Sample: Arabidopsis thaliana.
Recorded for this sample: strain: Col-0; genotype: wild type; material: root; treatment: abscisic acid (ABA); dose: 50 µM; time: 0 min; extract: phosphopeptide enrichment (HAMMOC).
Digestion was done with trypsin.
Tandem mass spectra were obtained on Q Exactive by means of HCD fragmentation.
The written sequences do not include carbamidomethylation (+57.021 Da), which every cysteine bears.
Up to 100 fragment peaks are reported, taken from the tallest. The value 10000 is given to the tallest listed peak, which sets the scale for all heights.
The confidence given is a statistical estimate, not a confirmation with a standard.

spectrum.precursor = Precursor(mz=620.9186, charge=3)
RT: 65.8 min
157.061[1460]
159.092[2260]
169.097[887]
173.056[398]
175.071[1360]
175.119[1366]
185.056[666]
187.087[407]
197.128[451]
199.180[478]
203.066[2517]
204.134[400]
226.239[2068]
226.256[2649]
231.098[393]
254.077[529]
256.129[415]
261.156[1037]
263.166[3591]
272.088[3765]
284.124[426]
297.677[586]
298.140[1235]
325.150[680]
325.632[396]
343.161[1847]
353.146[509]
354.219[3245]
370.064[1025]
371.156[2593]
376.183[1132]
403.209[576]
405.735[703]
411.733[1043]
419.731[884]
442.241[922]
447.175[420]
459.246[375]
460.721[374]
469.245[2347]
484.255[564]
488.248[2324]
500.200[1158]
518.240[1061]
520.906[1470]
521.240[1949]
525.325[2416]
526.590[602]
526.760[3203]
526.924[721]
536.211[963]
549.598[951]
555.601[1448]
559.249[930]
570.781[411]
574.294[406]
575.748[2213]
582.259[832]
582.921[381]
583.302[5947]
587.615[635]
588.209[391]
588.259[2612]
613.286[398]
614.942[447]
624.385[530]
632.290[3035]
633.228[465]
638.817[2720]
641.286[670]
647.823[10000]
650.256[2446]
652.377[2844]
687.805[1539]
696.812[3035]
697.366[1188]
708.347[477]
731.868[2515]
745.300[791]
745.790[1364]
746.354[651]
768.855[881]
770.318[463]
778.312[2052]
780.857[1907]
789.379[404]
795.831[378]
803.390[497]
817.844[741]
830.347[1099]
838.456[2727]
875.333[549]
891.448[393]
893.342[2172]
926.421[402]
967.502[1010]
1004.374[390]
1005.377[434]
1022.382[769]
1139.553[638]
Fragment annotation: 175.07 a2; 175.12 y1; 185.06 b2-H2O; 203.07 b2; 263.17 y4 2+; 272.09 b3-H3PO4; 297.68 y5-H3PO4 2+; 354.22 y6-H3PO4 2+; 370.06 b3; 371.16 b4-H3PO4; 403.21 y6 2+; 411.73 y7-H3PO4 2+; 460.72 y7 2+; 469.25 y8-H3PO4 2+; 500.20 b5-H3PO4; 518.24 y8 2+; 525.33 y4; 526.76 y9-H3PO4 2+; 575.75 y9 2+; 583.30 y10-H3PO4 2+; 588.26 prec-H3PO4 3+; 613.29 b6-H3PO4; 632.29 y10 2+; 647.82 y11-H3PO4 2+; 687.81 y11-H2O 2+; 696.81 y11 2+; 780.86 y13-H3PO4 2+
Interpretation: SDS[Phospho]VELDDDLS[Phospho]PPRR
Certainty: very high, 98%
Modifications: phosphorylation on S3 and phosphorylation on S11
Monoisotopic mass: 1859.7340 Da
Mass error: +0.0 ppm
Cleavages seen: 10 of 14
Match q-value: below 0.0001
Precursor neutral mass: 1859.734 Da
Order not fixed by the main ion series: S1-D2, L10-S11, P12-R14